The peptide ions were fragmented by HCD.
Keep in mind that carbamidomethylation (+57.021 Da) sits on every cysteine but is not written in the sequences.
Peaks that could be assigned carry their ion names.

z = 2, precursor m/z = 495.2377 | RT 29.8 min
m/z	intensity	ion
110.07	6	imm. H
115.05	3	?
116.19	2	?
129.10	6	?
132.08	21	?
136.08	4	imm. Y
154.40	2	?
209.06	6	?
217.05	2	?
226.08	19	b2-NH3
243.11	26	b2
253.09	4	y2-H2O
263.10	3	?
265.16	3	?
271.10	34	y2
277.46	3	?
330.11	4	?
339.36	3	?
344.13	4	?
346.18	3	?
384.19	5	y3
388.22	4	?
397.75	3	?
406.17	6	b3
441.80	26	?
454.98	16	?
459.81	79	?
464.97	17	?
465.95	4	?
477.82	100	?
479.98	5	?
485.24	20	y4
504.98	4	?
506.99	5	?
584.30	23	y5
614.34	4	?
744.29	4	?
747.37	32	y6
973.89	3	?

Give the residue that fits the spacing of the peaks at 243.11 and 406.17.
Difference 163.06, in line with tyrosine (Y) (residue mass 163.06).

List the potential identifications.
NQYVTLHD (99%)

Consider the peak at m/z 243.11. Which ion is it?
The peak at m/z 243.11 is b2: the first 2 residues (NQ), charge 1+.

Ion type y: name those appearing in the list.
y2, y3, y4, y5 and y6.

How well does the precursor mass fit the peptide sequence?
Calculation gives m/z 495.2380, hence an error of -0.6 ppm.

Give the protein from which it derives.
Proteasome activator complex subunit 3 (PSME3, P61289), residues 226 to 233.